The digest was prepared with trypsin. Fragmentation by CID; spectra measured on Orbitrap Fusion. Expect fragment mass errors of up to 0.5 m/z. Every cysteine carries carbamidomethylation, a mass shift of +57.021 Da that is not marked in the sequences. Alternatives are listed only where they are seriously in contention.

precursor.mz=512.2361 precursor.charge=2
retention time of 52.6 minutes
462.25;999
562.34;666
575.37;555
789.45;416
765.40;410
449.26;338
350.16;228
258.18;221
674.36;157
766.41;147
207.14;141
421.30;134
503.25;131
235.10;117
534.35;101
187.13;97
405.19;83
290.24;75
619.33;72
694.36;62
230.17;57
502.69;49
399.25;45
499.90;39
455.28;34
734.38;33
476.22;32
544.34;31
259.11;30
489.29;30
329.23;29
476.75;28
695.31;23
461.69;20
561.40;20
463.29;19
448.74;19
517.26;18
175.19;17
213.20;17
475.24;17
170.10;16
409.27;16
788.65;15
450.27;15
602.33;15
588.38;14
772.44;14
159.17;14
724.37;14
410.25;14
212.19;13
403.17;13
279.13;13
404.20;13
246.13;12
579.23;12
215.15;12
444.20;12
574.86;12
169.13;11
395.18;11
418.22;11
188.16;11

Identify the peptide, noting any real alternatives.
AYDVLGDDR
Estimated probability: 0.99

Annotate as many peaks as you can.
462.25 y4 | 562.34 b5 | 575.37 y5 | 789.45 y7 | 449.26 b4 | 350.16 b3 | 674.36 y6 | 207.14 a2 | 421.30 a4 | 503.25 parent-18(2+) | 235.10 b2 | 534.35 a5 | 405.19 y3 | 290.24 y2 | 619.33 b6 | 734.38 b7 | 544.34 b5-18 | 476.75 y8(2+) | 463.29 y4 isotope | 450.27 b4 isotope

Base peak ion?
mz=462.25; ion=y4; description=the last 4 residues (GDDR), charge 1+